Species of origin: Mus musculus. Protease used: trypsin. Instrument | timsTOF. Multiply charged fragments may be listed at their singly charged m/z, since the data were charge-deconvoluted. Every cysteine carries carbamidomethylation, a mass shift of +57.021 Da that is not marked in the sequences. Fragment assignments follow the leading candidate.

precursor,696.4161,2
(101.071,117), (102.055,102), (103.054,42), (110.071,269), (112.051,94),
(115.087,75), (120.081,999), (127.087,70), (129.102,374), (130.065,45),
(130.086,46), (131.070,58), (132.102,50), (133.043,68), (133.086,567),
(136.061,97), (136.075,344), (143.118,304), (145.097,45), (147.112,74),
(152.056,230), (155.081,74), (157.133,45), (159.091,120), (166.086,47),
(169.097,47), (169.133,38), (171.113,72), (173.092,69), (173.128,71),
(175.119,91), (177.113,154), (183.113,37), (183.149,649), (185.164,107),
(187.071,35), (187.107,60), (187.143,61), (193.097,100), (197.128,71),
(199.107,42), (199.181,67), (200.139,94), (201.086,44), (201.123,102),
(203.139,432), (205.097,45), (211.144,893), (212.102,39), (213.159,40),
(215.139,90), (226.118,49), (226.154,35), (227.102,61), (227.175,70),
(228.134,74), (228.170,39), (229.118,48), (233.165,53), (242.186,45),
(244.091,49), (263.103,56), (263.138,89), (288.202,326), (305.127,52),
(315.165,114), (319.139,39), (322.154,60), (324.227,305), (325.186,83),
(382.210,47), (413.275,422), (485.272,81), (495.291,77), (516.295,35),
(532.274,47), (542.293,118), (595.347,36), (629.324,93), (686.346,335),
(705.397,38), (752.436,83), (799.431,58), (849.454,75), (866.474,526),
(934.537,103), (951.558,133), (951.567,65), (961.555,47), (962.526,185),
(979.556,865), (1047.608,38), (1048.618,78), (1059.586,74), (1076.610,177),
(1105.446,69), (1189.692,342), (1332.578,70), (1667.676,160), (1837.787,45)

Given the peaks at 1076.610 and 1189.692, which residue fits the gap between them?
The step is 113.082; leucine or isoleucine (L/I) has residue mass 113.084 and matches it.

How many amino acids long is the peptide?
14 residues long.

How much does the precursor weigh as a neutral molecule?
1390.818 Da, obtained as 2 × (m/z − 1.00728).

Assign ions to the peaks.
m/z 203.139: y2
m/z 413.275: y4
m/z 315.165: b3
m/z 485.272: b5
m/z 542.293: b6
m/z 752.436: b8
m/z 866.474: b9
m/z 979.556: b10
m/z 1076.610: b11
m/z 1189.692: b12
m/z 595.347: b12++
m/z 962.526: b10-NH3
m/z 1059.586: b11-NH3
m/z 951.558: a10
m/z 1048.618: a11
m/z 228.134: int(GGL)
m/z 244.091: int(EGG)
m/z 324.227: int(IPL)
m/z 325.186: int(PLN)
m/z 382.210: int(GPLN)
m/z 102.055: Imm-E

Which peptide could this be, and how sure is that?
KEGGLGPLNIPLLA
Chance of being right: 99%
Not ruled out: none found

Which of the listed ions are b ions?
b3, b5, b6, b8, b9, b10, b11 and b12.

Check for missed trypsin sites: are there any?
1: after K1.